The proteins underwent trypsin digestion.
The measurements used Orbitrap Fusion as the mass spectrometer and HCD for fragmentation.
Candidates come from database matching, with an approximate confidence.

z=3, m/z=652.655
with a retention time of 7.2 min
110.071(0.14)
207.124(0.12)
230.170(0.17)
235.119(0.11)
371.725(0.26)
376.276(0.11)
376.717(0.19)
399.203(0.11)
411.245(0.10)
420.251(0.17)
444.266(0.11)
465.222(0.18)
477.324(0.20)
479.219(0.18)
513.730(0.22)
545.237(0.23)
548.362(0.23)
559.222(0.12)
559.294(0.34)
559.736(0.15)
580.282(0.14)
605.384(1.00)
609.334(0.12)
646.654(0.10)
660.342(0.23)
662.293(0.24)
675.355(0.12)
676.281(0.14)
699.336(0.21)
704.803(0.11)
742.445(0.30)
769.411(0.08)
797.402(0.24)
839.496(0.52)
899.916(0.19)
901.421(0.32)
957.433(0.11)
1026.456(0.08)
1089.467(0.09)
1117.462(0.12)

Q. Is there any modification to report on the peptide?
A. Yes: a TMT 6/10/11-plex tag on the N-terminus, carbamidomethylation on C6, carbamidomethylation on C7 and a TMT 6/10/11-plex tag on K13.

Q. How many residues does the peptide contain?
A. Residues: 13.

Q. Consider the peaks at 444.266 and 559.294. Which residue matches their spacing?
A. The gap is 115.028, which matches aspartate (D), residue mass 115.027.

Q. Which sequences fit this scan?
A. [TMT6plex]-VDDTHC[Carbamidomethyl]C[Carbamidomethyl]PHGATK[TMT6plex] [99%]

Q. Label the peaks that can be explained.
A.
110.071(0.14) imm. H
207.124(0.12) PH-CO internal
230.170(0.17) intact tag
235.119(0.11) PH internal
371.725(0.26) y(5)++
376.276(0.11) y(1)
376.717(0.19) ?
399.203(0.11) b(5)++
411.245(0.10) y(6)-H2O++
420.251(0.17) y(6)++
444.266(0.11) b(2)
465.222(0.18) ?
477.324(0.20) y(2)
479.219(0.18) b(6)++
513.730(0.22) ?
545.237(0.23) ?
548.362(0.23) y(3)
559.222(0.12) ?
559.294(0.34) b(3)
559.736(0.15) ?
580.282(0.14) y(8)++
605.384(1.00) y(4)
609.334(0.12) ?
646.654(0.10) precursor-H2O+++
660.342(0.23) b(4)
662.293(0.24) ?
675.355(0.12) ?
676.281(0.14) ?
699.336(0.21) y(10)++
704.803(0.11) b(10)++
742.445(0.30) y(5)
769.411(0.08) a(5)
797.402(0.24) b(5)
839.496(0.52) y(6)
899.916(0.19) ?
901.421(0.32) ?
957.433(0.11) b(6)
1026.456(0.08) ?
1089.467(0.09) a(7)
1117.462(0.12) b(7)

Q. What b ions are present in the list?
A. b2, b3, b4, b5, b6, b7 and b10.

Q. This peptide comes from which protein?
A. Pherophorin domain-containing protein (CHLRE_03g155300v5, A0A2K3DW03), residues 398 to 410.

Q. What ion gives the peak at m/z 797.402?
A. The signal at m/z 797.402 corresponds to b(5), namely the first 5 residues (VDDTH), charge 1+.

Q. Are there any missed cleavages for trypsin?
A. No site was missed.